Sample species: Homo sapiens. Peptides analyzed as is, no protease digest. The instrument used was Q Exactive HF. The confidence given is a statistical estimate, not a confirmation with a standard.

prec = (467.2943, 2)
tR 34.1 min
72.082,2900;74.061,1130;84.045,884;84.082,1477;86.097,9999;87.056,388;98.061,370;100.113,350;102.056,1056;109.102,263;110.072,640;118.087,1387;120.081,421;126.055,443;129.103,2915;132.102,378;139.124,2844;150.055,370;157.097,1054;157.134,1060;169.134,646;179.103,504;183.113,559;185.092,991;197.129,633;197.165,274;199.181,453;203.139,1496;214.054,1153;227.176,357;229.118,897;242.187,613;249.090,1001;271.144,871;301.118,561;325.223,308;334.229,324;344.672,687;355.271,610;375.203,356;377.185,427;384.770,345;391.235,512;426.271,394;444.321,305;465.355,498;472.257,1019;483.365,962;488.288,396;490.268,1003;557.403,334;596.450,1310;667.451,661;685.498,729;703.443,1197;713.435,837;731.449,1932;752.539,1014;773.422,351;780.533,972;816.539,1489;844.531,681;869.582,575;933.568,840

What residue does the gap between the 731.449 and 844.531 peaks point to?
The two peaks differ by 113.082; this matches leucine or isoleucine (L/I), residue mass 113.084.

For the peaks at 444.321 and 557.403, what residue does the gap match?
The distance between the peaks is 113.082, which fits the residue mass of leucine or isoleucine (L/I), 113.084.

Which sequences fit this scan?
TM(ox)KIKIIA
Posterior probability: 99%

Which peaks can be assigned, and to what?
a(1)	74.061
K-NH3 immonium	84.082
L/I immonium	86.097
b(2)-CH4SO	185.092
y(2)	203.139
b(2)	249.090
int. IKI	355.271
b(3)	377.185
b(4)-CH4SO	426.271
y(4)	444.321
b(4)-H2O	472.257
int. KIKI	483.365
b(4)	490.268
y(5)	557.403
b(6)-CH4SO	667.451
y(6)	685.498
b(6)-H2O	713.435
b(6)	731.449
b(7)-CH4SO	780.533
a(7)	816.539
b(7)	844.531

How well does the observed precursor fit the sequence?
The expected m/z is 467.2937, making the error +1.3 ppm.

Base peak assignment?
Ion: L/I immonium. m/z: 86.097. Corresponds to the immonium ion of leucine or isoleucine.